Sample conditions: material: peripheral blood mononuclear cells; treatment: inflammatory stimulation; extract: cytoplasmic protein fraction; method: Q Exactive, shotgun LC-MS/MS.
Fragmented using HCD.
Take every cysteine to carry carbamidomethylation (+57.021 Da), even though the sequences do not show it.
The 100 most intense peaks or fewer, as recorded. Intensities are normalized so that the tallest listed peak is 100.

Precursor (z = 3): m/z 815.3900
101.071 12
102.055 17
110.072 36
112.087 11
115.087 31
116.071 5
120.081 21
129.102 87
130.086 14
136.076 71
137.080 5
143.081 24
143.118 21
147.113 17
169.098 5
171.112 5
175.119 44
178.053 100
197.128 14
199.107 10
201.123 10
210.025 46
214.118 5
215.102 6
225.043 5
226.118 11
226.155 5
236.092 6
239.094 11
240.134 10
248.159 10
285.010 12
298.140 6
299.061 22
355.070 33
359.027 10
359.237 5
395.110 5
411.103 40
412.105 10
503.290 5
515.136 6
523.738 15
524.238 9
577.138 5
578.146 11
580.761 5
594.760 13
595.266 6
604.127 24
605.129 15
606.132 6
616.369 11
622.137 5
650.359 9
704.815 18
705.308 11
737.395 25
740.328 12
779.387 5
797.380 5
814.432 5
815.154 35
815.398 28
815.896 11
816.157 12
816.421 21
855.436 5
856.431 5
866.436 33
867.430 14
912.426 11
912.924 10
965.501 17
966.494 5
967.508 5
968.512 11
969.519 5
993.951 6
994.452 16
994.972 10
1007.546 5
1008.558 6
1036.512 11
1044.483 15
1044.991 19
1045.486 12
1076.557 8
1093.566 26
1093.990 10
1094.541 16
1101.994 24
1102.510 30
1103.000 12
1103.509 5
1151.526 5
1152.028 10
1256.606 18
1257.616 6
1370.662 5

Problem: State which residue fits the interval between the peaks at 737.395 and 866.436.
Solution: Measured gap 129.041 versus residue mass 129.043: a match to glutamate (E).

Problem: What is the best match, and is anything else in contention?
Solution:
* AAVDTYCRHNYGAVESFTVQR (prob. 90%)

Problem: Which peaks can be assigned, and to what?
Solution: immonium Q at 101.071 | immonium E at 102.055 | immonium H at 110.072 | immonium R-NH3 at 112.087 | a2 at 115.087 | immonium F at 120.081 | immonium Y at 136.076 | immonium Y M+1 at 137.080 | b2 at 143.081 | y1 at 175.119 | y4 at 503.290 | b10^2 at 594.760 | b10^2 M+1 at 595.266 | y5 at 650.359 | b12^2 at 704.815 | y6 at 737.395 | b13^2 at 740.328 | y7 at 866.436 | y15^2 at 912.426 | y15^2 M+1 at 912.924 | y8 at 965.501 | y16^2 at 993.951 | y17^2 at 1044.483 | y17^2 M+1 at 1044.991 | y17^2 M+2 at 1045.486 | y10-NH3 at 1076.557 | y10 at 1093.566 | y18^2 at 1101.994 | y19^2 at 1151.526 | y19^2 M+1 at 1152.028 | y11 at 1256.606 | y11 M+1 at 1257.616 | y12 at 1370.662

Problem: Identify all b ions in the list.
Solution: b2, b10, b12 and b13.

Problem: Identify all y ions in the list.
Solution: y1, y4, y5, y6, y7, y8, y10, y11, y12, y15, y16, y17, y18 and y19.